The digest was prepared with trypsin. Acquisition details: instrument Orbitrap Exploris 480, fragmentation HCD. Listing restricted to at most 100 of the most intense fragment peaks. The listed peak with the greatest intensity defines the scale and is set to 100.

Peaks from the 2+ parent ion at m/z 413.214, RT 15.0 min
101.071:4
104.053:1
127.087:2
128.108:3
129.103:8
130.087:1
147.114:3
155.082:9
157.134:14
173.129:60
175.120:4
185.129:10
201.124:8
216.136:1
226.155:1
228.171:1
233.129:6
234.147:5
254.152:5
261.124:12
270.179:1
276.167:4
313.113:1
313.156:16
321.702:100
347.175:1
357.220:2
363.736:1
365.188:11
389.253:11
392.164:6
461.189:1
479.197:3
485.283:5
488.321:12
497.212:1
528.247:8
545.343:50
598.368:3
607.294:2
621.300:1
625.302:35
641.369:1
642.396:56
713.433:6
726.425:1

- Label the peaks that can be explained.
  y(1) +K: 147.114
y(2) +S: 234.147
y(3) +M: 365.188
y(4) +Y: 528.247
y(5) +P: 625.302
y(5)++: 313.156
b(2) +TV: 201.124
y(1)-H2O: 129.103
y(1)-NH3: 130.087
y(2)-H2O: 216.136
y(3)-H2O: 347.175
y(5)-H2O: 607.294
a(2): 173.129
a(3): 270.179
int(PYM): 392.164
int(PYMS): 479.197
immonium M: 104.053

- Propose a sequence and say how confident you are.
  #1 TVPYMSK (99%)
Likely also present: IAPGVITR (2+), giving y(1) 175.120, b(2) 185.129, y(2) 276.167, y(3) 389.253, y(4) 488.321, y(5) 545.343, y(6) 642.396, y(7) 713.433